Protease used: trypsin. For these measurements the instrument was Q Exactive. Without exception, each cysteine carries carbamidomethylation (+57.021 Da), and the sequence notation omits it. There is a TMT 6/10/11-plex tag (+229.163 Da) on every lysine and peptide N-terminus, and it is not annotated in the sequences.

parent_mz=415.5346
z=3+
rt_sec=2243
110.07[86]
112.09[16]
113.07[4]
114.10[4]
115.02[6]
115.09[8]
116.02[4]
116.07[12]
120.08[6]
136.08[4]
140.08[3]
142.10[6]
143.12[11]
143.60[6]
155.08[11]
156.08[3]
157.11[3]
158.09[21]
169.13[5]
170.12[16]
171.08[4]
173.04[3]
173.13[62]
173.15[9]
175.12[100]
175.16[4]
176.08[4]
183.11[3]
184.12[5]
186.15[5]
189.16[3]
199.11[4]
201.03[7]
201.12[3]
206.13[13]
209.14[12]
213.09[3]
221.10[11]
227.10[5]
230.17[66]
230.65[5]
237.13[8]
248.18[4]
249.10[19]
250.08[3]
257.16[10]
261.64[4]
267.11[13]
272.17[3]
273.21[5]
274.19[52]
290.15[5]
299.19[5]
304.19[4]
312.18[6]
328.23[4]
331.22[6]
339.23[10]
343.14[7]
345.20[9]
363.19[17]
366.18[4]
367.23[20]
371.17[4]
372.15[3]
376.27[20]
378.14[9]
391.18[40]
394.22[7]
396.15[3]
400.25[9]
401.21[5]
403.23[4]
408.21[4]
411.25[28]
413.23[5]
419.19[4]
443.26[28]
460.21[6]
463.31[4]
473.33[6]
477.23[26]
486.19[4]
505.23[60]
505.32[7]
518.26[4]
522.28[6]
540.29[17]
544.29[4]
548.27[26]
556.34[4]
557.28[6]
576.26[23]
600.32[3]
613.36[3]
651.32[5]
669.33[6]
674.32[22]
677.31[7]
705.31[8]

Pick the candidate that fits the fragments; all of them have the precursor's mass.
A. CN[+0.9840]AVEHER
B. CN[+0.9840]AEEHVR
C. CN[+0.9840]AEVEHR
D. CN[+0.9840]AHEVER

Best fit: B
For the b and y ions, the match counts are 4 for A, 9 for B, 7 for C and 5 for D.

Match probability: 99%
Labelled peaks:
175.12,y1
274.19,y2
411.25,y3
206.13,y3++
540.29,y4
669.33,y5
505.23,b2
576.26,b3
705.31,b4
157.11,y1-H2O
158.09,y1-NH3
257.16,y2-NH3
394.22,y3-NH3
522.28,y4-H2O
261.64,y4-H2O++
651.32,y5-H2O
477.23,a2
548.27,a3
677.31,a4
209.14,int HV-CO
237.13,int HV
249.10,int EH-H2O
267.11,int EH
366.18,int EHV
378.14,int EEH-H2O
396.15,int EEH
110.07,Imm-H
112.09,Imm-R-NH3
230.17,intact tag